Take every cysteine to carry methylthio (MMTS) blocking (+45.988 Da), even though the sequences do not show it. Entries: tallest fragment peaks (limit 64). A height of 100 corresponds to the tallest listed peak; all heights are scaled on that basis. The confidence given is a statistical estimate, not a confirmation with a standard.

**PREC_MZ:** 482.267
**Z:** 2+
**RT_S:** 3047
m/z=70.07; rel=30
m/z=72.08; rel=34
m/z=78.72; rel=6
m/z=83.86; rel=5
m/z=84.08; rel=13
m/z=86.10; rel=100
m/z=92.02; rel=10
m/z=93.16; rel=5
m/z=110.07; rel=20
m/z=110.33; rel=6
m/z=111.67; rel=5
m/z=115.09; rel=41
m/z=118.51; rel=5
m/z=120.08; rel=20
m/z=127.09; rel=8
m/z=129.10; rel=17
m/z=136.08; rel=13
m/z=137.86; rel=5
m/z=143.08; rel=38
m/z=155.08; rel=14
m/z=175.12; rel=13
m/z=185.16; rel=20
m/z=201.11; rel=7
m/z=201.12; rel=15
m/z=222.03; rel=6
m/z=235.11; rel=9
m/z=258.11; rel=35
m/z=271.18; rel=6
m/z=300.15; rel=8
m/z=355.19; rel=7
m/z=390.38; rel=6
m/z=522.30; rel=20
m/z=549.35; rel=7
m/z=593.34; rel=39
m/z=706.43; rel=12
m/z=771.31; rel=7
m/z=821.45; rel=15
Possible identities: {"AADLASFLR": 0.99}
Modifications: none | Molecular formula: C43H70N12O13 | Matched intensity: 57% | Species: Diaphorina citri | Neutral mass: 962.519 Da | Stretches of unproven order: S6-L8
Matched peaks:
86.10,imm(L/I)
115.09,a2+
120.08,imm(F)
143.08,b2+
175.12,y1+
235.11,internal SF
258.11,b3+
271.18,y2-NH3+
300.15,internal ADL
522.30,y4+
593.34,y5+
706.43,y6+
821.45,y7+

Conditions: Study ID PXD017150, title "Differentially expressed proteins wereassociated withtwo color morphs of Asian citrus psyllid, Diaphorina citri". Organism of origin: Diaphorina citri. The study compares protein profiles of blue and non-blue (gray and yellow) color morphs of the Asian citrus psyllid, which differ in flight capacity and in how efficiently they transmit the Huanglongbing-associated bacterium. It also asks how infection with that bacterium changes the abundance of immunity-related proteins in each morph. Digestion: trypsin. These spectra were measured on Q Exactive.